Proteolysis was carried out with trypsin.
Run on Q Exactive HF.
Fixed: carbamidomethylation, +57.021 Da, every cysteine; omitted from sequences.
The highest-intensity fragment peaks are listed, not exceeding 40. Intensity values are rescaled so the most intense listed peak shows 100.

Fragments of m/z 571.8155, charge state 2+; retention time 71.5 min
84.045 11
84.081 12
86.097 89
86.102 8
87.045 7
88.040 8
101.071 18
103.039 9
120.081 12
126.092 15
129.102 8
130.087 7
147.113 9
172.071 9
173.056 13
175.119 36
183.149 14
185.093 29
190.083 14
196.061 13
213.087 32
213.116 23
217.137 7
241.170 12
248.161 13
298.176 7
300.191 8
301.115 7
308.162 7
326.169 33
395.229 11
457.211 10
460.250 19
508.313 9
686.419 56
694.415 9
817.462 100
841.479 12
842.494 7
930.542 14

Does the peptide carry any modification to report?
Yes. On the peptide: acetylation on K7.

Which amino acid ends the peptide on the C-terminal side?
Arginine, written R.

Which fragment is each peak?
86.097: imm(L/I)
88.040: a1
126.092: imm(K(ac)-NH3)
175.119: y1
185.093: a2
213.087: b2
298.176: a3
308.162: b3-H2O
326.169: b3
457.211: b4
460.250: y3
686.419: y5
817.462: y6
930.542: y7

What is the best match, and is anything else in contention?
{"DPIMLLK[+42.0106]DR": "99%"}